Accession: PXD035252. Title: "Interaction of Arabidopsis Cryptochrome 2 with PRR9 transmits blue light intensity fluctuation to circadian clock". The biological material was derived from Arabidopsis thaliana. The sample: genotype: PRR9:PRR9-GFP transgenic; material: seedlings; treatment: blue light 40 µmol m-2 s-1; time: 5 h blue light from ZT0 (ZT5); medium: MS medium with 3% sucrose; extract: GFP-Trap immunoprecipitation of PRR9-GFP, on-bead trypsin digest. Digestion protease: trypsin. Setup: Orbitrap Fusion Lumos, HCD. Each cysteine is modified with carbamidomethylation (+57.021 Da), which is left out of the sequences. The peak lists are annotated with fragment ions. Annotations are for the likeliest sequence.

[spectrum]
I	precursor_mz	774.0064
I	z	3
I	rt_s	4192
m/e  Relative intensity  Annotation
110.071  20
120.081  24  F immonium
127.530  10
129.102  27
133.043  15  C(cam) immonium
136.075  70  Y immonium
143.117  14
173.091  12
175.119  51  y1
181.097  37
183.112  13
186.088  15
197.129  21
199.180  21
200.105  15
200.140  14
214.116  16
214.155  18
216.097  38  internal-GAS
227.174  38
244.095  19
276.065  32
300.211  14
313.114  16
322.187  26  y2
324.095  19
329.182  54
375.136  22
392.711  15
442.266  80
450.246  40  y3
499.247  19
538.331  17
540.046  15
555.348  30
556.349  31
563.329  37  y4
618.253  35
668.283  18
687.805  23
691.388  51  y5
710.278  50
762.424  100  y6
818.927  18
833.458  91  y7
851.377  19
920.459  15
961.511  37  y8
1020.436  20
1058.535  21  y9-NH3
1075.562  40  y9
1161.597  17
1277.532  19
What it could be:
1) YCDGASFSGDGQNQAAQLQFR, probability 99%
Mods: only the fixed ones; Formula: C97H142N30O35S; Error: -0.0 ppm; Matched intensity: 41%; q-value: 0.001; Observed mass: 2318.997 Da; Order taken from the database: Y1-Q12